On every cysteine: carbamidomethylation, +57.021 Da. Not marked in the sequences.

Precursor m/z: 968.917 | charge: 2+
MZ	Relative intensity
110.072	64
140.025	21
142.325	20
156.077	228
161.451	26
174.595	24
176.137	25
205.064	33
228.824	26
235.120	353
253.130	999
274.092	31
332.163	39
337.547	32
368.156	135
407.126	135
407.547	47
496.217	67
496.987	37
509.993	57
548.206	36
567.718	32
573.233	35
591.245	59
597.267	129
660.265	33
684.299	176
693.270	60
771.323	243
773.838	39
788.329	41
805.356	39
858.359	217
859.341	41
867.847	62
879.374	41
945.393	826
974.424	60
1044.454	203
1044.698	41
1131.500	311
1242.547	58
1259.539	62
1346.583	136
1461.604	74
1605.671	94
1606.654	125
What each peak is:
| m/z | ion |
|---|---|
| 156.077 | y1 +H |
| 253.130 | y2 +P |
| 368.156 | y3 +D |
| 496.217 | y4 +Q |
| 597.267 | y5 +T |
| 684.299 | y6 +S |
| 771.323 | y7 +S |
| 858.359 | y8 +S |
| 945.393 | y9 +S |
| 1044.454 | y10 +V |
| 1131.500 | y11 +S |
| 1259.539 | y12 +Q |
| 1346.583 | y13 +S |
| 1461.604 | y14 +D |
| 1605.671 | y16 +GS |
| 332.163 | b3 +LAM(ox) |
| 591.245 | b6 +GSD |
| 235.120 | y2-H2O |
| 1242.547 | y12-NH3 |
| 867.847 | y17-H2O^2 |
| 573.233 | b6-H2O |
| 660.265 | b7-H2O |
| 788.329 | b8-H2O |
| 974.424 | b10-H2O |
| 205.064 | int(M(ox)G) |
| 407.126 | int(M(ox)GSD) |
| 110.072 | immonium H |
Suggested sequence: LAM(ox)GSDSQSVSSSSTQDPH 0.99
Modifications: oxidation on M3
Explained intensity: 86%
Bond coverage: 15 of 18
Neutral mass: 1935.819 Da

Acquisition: The sample was prepared from Homo sapiens. How were the ions fragmented? By HCD.